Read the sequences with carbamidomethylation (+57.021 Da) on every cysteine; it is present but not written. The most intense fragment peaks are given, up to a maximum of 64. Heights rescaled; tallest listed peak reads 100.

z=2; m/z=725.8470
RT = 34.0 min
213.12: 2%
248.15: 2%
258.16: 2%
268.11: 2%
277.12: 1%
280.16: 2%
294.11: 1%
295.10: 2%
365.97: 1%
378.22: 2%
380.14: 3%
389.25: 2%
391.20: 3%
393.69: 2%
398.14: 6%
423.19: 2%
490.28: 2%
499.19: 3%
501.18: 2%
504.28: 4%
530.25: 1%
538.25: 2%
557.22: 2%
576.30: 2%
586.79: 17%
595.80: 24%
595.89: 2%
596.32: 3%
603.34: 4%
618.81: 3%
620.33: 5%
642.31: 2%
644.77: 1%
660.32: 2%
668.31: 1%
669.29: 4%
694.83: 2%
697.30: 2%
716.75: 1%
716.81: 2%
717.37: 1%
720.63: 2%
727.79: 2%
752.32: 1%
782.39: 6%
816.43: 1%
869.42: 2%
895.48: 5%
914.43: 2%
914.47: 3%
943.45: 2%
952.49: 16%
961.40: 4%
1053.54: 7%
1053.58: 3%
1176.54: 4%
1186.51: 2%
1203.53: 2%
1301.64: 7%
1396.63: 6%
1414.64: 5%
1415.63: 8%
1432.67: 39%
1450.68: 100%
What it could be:
1. MEHTGLYELETK (0.99)
PTMs: none
Theoretical neutral mass: 1449.6810 Da
Cleavages seen: 8 of 11
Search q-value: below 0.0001
Observed mass: 1449.679 Da
Labelled peaks:
y2	248.15
b3-H2O	380.14
b3	398.14
y4	490.28
b4	499.19
y10-H2O 2+	586.79
y10 2+	595.80
y11 2+	660.32
b6	669.29
y6	782.39
y7	895.48
y8	952.49
b8	961.40
y9	1053.54
b10	1203.53
y11-H2O	1301.64
prec	1450.68

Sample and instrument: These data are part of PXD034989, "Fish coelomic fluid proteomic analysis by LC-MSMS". Cleaved with trypsin. Acquisition was done on timsTOF Pro.